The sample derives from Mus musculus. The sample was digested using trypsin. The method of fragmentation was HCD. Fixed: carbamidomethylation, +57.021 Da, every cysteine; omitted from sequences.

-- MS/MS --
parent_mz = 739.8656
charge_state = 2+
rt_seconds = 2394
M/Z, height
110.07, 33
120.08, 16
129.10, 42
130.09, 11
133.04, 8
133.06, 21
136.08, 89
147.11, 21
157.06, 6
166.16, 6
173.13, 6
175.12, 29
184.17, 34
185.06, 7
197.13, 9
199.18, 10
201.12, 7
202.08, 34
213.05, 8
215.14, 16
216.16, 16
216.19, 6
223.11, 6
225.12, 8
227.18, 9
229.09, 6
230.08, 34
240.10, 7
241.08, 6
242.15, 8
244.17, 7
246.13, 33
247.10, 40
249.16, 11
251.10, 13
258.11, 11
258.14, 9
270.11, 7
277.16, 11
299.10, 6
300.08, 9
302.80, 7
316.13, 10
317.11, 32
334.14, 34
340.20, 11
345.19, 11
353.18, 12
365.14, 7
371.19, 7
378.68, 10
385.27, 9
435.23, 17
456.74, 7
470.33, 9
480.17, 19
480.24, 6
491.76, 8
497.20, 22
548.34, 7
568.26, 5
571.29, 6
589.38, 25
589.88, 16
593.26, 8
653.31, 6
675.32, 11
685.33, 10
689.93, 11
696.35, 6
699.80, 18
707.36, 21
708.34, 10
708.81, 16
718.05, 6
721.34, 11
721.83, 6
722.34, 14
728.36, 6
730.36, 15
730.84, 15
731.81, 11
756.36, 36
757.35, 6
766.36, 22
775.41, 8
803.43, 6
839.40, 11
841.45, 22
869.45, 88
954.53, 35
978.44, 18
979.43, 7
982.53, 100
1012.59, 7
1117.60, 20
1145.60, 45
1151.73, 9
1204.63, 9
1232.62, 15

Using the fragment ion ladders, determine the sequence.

Precursor (2+) at m/z 739.8656: neutral mass 1477.717 Da.

From a start of water plus a proton (19.018), the y ions read from the C-terminal end:
y1 133.06: +114.04 = N
y2 247.10: +114.04 = N
y3 334.14: +87.04 = S
y4 497.20: +163.06 = Y
Delta (MH+ - last y): 981.52 = a gap that this step does not resolve

In the b series, reading runs from the N-terminus and begins at a proton (1.007):
b? 345.19: +344.18 = a gap that this step does not resolve
b? 571.29: +226.10 = a gap that could be E + P
b? 685.33: +114.04 = N
b? 756.36: +71.03 = A
b? 869.45: +113.09 = L/I
b? 982.53: +113.08 = L/I
b? 1145.60: +163.07 = Y
b? 1232.62: +87.02 = S
Gap from the last b ion to MH+ - H2O: 228.09 = a gap that could be D + L/I, or E + V, or M + P, or N + N

Result: <gap 344.18><gap 226.10>NALLYSNN, incomplete where a mass is shown. Each L may be isoleucine.

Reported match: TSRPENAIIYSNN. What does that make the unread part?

- TSR: calculated 344.181, observed 344.18
- PE: calculated 226.095, observed 226.10
Total: 1477.716 Da calculated, 1477.717 Da from the precursor.

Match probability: 0.99
Marked peaks: y(1) = 133.06, immonium Y = 136.08, y(2)-H2O = 229.09, y(2)-NH3 = 230.08, y(2) = 247.10, y(3)-H2O = 316.13, y(3)-NH3 = 317.11, y(3) = 334.14, b(3) = 345.19, internal YSN = 365.14, b(7)²⁺ = 378.68, b(8)²⁺ = 435.23, y(4)-NH3 = 480.17, b(9)²⁺ = 491.76, y(4) = 497.20, b(5) = 571.29, y(5)-NH3 = 593.26, b(6) = 685.33, a(7) = 728.36, b(7) = 756.36, a(8) = 841.45, b(8) = 869.45, a(9) = 954.53, b(9) = 982.53, a(10) = 1117.60, b(10) = 1145.60, a(11) = 1204.63, b(11) = 1232.62